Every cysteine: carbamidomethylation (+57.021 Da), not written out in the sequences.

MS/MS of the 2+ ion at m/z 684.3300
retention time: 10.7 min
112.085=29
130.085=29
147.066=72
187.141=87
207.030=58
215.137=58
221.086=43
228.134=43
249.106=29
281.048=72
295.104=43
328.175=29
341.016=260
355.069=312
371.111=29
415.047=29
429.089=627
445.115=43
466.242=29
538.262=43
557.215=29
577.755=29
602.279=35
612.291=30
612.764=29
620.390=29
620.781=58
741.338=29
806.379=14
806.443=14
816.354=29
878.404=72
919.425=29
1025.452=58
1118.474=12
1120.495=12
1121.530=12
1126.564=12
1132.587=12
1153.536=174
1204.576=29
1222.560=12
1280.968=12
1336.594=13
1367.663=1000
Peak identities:
y9 1153.54
a2 187.14
y7 878.40
b2 215.14
y8 1025.45
b10-H2O++ 602.28
y5 612.29
y1-NH3 130.09
y6 741.34
b7 919.43
b9 1120.50
Match: TIQFHEYNSTK
Estimated confidence: 99%
Backbone bonds with an ion: 7 of 10 | Observed mass: 1366.645 Da | Stretches of unproven order: T1-I2, N8-S9, T10-K11

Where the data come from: Sample conditions: organism: Schwanniomyces etchellsii; strain: CECT 11406; material: yeast cells. The digestion used trypsin. Instrument used: TripleTOF 6600+.